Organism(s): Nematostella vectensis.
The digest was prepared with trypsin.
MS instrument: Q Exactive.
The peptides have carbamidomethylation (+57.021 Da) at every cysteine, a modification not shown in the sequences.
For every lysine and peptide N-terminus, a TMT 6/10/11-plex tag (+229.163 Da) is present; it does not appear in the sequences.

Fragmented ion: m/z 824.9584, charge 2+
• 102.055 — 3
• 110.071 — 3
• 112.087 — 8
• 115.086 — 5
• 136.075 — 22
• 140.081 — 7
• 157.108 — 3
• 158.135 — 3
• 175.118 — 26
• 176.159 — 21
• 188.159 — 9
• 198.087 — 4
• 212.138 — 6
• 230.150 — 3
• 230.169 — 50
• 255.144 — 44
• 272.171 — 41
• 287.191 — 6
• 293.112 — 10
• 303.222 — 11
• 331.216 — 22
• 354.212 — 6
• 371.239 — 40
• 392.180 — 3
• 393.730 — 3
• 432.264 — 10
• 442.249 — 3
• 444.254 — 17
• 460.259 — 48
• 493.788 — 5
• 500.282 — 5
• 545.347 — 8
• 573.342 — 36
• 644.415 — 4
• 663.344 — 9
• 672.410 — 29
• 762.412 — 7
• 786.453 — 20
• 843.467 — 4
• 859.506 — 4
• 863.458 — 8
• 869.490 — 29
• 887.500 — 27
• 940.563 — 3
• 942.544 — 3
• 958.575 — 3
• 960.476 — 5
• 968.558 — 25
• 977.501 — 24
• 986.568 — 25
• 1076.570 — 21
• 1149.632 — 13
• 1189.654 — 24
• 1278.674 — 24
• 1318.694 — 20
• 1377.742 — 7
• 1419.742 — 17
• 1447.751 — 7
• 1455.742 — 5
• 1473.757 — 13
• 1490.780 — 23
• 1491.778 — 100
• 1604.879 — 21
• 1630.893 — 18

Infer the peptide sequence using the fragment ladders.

Precursor at m/z 824.9584 and 2+, hence neutral mass 1647.902 Da.

y series, C-terminal residue first, counted from water plus a proton (19.018):
y1 175.118: +156.100 = R
y2 272.171: +97.053 = P
y3 371.239: +99.068 = V
y4 500.282: +129.043 = E
y5 663.344: +163.062 = Y
y6 762.412: +99.068 = V
y7 863.458: +101.046 = T
y8 977.501: +114.043 = N
y9 1076.570: +99.069 = V
y10 1189.654: +113.084 = L/I
y11 1318.694: +129.040 = E
From the last y ion to the intact peptide (MH+): 330.22 = T with the terminal +229.16

Start at 1.007 (a proton) and follow the b series from the N-terminus:
b1 331.216: +330.209 = T with the terminal +229.16
b2 460.259: +129.043 = E
b3 573.342: +113.083 = L/I
b4 672.410: +99.068 = V
b5 786.453: +114.043 = N
b6 887.500: +101.047 = T
b7 986.568: +99.068 = V
b8 1149.632: +163.064 = Y
b9 1278.674: +129.042 = E
b10 1377.742: +99.068 = V
Spacing between the final b ion and MH+ minus water: 253.16 = a gap that could be P + R

TELVNTVYEVPR, calculated mass 1647.903 Da, is the peptide that was matched. The mass differences alone cannot distinguish L from I.

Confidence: 99%
Identified fragments: 102.06 -> imm. E; 112.09 -> imm. R-17; 136.08 -> imm. Y; 157.11 -> y1-18; 175.12 -> y1; 230.17 -> intact tag; 255.14 -> y2-17; 272.17 -> y2; 293.11 -> int. YE; 303.22 -> a1; 331.22 -> b1; 354.21 -> y3-17; 371.24 -> y3; 392.18 -> int. VYE; 432.26 -> a2; 442.25 -> b2-18; 460.26 -> b2; 500.28 -> y4; 545.35 -> a3; 573.34 -> b3; 644.42 -> a4; 663.34 -> y5; 672.41 -> b4; 762.41 -> y6; 786.45 -> b5; 859.51 -> a6; 863.46 -> y7; 869.49 -> b6-18; 887.50 -> b6; 958.58 -> a7; 960.48 -> y8-17; 968.56 -> b7-18; 977.50 -> y8; 986.57 -> b7; 1076.57 -> y9; 1149.63 -> b8; 1189.65 -> y10; 1278.67 -> b9; 1318.69 -> y11; 1377.74 -> b10